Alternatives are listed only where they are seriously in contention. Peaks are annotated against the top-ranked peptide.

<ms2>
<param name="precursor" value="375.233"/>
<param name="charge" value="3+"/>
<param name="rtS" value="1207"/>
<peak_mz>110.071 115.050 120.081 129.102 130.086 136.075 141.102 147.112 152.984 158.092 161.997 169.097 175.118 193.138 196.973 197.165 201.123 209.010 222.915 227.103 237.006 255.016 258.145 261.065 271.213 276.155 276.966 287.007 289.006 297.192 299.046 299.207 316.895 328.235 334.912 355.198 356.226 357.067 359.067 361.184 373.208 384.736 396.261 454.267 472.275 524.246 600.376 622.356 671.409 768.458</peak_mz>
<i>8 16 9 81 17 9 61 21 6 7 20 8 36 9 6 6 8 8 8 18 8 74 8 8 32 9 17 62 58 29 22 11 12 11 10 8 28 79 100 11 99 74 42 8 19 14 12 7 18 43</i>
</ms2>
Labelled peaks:
373.208  y(3)
129.102  y(1)-H2O
384.736  y(7)++
768.458  y(7)
396.261  int(PAKV)
297.192  int(PAK)
356.226  b(2)
147.112  y(1)
472.275  y(4)
671.409  y(6)
130.086  y(1)-NH3
600.376  y(5)
299.207  int(AKV)
328.235  a(2)
276.155  y(2)
355.198  y(3)-H2O
258.145  y(2)-H2O
454.267  y(4)-H2O
622.356  int(PAKVPE)
Leading candidate: K[GG]IPAKVPEK
Reliability: 99%
Next best: nothing close
Backbone bonds with an ion: 7 of 8
Taxon: Mus musculus
Neutral mass: 1122.677 Da

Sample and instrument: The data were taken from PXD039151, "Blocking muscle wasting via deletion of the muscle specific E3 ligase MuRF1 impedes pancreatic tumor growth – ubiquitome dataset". The sample under study is from Mus musculus. Sample conditions: material: tibialis anterior muscle (pooled); extract: diGly (K-ε-GG) ubiquitin remnant peptide enrichment. Enzyme: trypsin. Which instrument and fragmentation? Orbitrap Fusion Lumos and HCD.